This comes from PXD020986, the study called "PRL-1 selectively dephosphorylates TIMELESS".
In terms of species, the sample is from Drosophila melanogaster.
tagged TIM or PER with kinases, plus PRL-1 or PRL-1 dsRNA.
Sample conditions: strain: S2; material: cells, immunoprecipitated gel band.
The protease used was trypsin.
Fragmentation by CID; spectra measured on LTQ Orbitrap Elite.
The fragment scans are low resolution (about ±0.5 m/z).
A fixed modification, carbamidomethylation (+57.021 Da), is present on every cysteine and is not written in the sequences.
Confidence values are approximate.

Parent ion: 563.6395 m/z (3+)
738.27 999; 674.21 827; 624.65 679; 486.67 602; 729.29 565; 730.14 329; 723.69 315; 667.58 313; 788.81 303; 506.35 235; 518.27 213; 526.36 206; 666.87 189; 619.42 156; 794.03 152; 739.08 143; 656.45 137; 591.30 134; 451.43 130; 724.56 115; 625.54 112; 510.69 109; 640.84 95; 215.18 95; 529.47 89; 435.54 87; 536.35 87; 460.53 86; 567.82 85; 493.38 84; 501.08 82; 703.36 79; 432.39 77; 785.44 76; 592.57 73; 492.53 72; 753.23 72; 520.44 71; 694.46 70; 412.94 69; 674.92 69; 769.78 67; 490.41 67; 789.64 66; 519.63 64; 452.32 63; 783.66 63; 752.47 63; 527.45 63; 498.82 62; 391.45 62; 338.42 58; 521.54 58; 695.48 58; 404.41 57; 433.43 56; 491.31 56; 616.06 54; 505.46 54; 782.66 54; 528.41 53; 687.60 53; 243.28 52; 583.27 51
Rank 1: LTQVLNTHYIAPYR (0.99)
Modifications: none | Calculated monoisotopic mass: 1687.9046 Da | Precursor error: -4.7 ppm | Share of listed intensity explained: 40% | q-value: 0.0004 | Protein match: ATP-dependent helicase brm (brm, P25439) | Observed mass: 1687.897 Da | Residues the ladder does not order: H8-Y9, A11-R14
Ions assigned:
215.18 b2
460.53 y7(2+)
506.35 y4
510.69 y8(2+)
567.82 y9(2+)
592.57 b10(2+)
619.42 y5
624.65 y10(2+)
667.58 b12-H2O(2+)
674.21 y11(2+)
738.27 y12(2+)
788.81 y13(2+)